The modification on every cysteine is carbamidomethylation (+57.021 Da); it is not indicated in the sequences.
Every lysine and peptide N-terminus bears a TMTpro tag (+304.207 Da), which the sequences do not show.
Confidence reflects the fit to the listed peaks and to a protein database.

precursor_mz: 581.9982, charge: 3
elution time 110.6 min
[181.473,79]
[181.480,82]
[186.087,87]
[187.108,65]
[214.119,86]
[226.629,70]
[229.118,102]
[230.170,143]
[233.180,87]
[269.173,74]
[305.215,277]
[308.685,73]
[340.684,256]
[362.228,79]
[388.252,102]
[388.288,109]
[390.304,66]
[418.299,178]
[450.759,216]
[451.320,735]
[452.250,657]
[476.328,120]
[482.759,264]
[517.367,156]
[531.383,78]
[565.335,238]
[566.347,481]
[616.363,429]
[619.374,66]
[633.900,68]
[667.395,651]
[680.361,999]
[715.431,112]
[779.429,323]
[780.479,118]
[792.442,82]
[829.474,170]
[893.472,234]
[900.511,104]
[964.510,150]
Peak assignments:
451.320	y1 +K
566.347	y2 +D
667.395	y3 +T
780.479	y4 +L
452.250	b1 +M(+15.99)
565.335	b2 +I
680.361	b3 +D
779.429	b4 +V
893.472	b5 +N
964.510	b6 +A
616.363	b3-CH4SO
715.431	b4-CH4SO
829.474	b5-CH4SO
900.511	b6-CH4SO
186.087	int. NA
214.119	int. VN
229.118	int. ID
305.215	whole tag
Peptide call: M(+15.99)IDVNALTDK
Match confidence: 99%
Modifications: oxidation on M1
Monoisotopic mass: 1742.9734 Da
Precursor mass error: -0.3 ppm
Matched intensity: 70%
Bonds covered: 9 of 9
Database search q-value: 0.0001
Protein: Xaa-Pro aminopeptidase 1 (Xpnpep1, Q6P1B1)
Location: 571-580
Taxon: Mus musculus

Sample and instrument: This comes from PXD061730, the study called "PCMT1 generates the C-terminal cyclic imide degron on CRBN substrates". Organisms in this study: Homo sapiens and Mus musculus. Conditions of this sample: run type: fraction series; material: hippocampus; tmt channels: wild type and Crbn knockout mice (4 each); fraction: 14. Enzyme: trypsin. Peptides were fragmented with HCD and the spectra were recorded on Orbitrap Eclipse.